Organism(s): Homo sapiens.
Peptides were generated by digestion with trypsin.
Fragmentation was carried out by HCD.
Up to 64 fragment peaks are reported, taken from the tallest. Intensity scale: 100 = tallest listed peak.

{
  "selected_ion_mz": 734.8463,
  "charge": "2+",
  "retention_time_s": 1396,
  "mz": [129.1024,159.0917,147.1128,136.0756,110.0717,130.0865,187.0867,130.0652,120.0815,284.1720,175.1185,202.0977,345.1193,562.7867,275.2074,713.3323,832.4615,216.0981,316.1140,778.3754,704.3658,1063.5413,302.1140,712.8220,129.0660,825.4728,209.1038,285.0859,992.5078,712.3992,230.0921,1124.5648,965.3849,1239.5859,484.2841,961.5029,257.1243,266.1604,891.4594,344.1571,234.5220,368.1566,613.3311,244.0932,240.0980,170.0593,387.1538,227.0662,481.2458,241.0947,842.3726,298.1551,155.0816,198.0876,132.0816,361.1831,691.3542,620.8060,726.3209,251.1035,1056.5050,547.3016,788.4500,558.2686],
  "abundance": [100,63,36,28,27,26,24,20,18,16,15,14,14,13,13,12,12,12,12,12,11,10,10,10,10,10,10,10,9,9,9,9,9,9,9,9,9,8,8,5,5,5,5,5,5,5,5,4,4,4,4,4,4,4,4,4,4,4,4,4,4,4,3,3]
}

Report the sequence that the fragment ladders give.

The neutral mass is 1467.678 Da for the 2+ precursor at m/z 734.8463.

For the y series, read from the C-terminus and start from water plus a proton (19.018):
y1 147.1128: +128.0950 = K
y2 275.2074: +128.0946 = K
y ion 704.3658: +429.1584 = residues left unassigned
y ion 832.4615: +128.0957 = K
y ion 961.5029: +129.0414 = E
y ion 1124.5648: +163.0619 = Y
y ion 1239.5859: +115.0211 = D
The last y ion falls 229.10 short of MH+, which corresponds to a gap (could be Q + T, in either order)

b fragments, read from the N-terminus, starting with one proton (1.007):
b ion 230.0921: +229.0848 = a gap (could be D + N, in either order)
b ion 345.1193: +115.0272 = D

Reading, N- to C-terminus: [229.0848]DYEK[429.1584]KK (unresolved stretches are given as masses).

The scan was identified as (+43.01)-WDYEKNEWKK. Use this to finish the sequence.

229.0848: (+43.01)-W, 229.085 by calculation
429.1584: NEW, 429.165 by calculation
Whole peptide: calculated 1467.678 Da, measured 1467.678.

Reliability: 0.99
Assignments:
y1: 147.1128
y2: 275.2074
y5: 704.3658
y6: 832.4615
y7: 961.5029
y8: 1124.5648
y8^2: 562.7867
y9: 1239.5859
b1: 230.0921
b2: 345.1193
y1-18: 129.1024
y1-17: 130.0865
a1: 202.0977
precursor-17^2: 726.3209
imm(Y): 136.0756
imm(W): 159.0917